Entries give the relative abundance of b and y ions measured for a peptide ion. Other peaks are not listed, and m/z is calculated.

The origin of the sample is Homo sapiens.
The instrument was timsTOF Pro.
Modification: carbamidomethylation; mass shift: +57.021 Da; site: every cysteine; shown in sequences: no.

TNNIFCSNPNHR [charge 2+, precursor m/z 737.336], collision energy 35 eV
[216.098,390] <b2>
[330.141,448] <b3>
[426.221,466] <y3>
[443.225,367] <b4>
[523.274,640] <y4>
[590.293,350] <b5>
[637.316,336] <y5>
[724.349,255] <y6>
[750.324,229] <b6>
[884.379,237] <y7>
[1031.448,999] <y8>
[1144.532,282] <y9>
[1162.495,305] <b10>
[1258.575,475] <y10>
[1299.553,193] <b11>

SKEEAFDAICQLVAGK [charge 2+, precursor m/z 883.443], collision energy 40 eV
[204.134,590] <y2>
[216.134,348] <b2>
[275.171,917] <y3>
[345.177,402] <b3>
[374.240,262] <y4>
[474.219,286] <b4>
[487.324,331] <y5>
[545.257,535] <b5>
[615.382,358] <y6>
[692.325,491] <b6>
[775.413,999] <y7>
[807.352,262] <b7>
[878.389,109] <b8>
[888.497,252] <y8>
[959.534,211] <y9>
[991.473,372] <b9>
[1074.561,276] <y10>
[1151.504,211] <b10>
[1221.630,511] <y11>
[1279.562,109] <b11>
[1292.667,170] <y12>
[1421.709,140] <y13>
[1491.715,184] <b13>
[1550.752,262] <y14>
[1619.773,150] <b15>

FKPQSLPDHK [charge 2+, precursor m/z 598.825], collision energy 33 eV
[276.171,359] <b2>
[284.172,351] <y2>
[496.251,739] <y4>
[588.314,717] <b5>
[609.336,610] <y5>
[696.367,999] <y6>
[701.398,305] <b6>
[824.426,770] <y7>
[913.478,297] <b8>
[921.479,587] <y8>

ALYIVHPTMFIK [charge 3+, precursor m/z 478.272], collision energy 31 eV
[407.265,709] <y3>
[437.236,641] <y7++>
[486.770,614] <y8++>
[538.306,310] <y4>
[624.844,702] <y10++>
[639.353,999] <y5>
[681.386,709] <y11++>
[736.406,864] <y6>
[873.465,338] <y7>
[972.534,493] <y8>
[1085.618,452] <y9>

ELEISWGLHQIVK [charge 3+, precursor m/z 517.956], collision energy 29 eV
[359.265,666] <y3>
[487.324,854] <y4>
[490.787,845] <y8++>
[534.303,726] <y9++>
[590.846,905] <y10++>
[624.383,623] <y5>
[655.367,999] <y11++>
[794.488,828] <y7>
[980.568,410] <y8>
[1067.600,683] <y9>

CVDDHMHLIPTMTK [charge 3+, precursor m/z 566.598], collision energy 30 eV
[379.201,386] <y3>
[448.163,536] <b7++>
[480.249,222] <y4>
[490.160,410] <b4>
[504.705,594] <b8++>
[536.288,517] <y9++>
[561.247,468] <b9++>
[577.301,999] <y5>
[604.818,415] <y10++>
[627.219,299] <b5>
[660.297,323] <b11++>
[662.331,545] <y11++>
[690.385,179] <y6>
[719.844,622] <y12++>
[758.260,101] <b6>
[803.470,526] <y7>
[895.319,584] <b7>
[940.528,116] <y8>
[1008.403,357] <b8>
[1121.487,212] <b9>

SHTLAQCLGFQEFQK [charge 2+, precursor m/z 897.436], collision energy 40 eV
[275.171,317] <y2>
[326.146,551] <b3>
[510.267,999] <b5>
[551.282,462] <y4>
[638.326,282] <b6>
[679.341,317] <y5>
[826.409,303] <y6>
[883.431,744] <y7>
[911.440,531] <b8>
[968.462,386] <b9>
[1115.530,958] <b10>
[1156.546,338] <y9>
[1284.604,62] <y10>
[1355.641,503] <y11>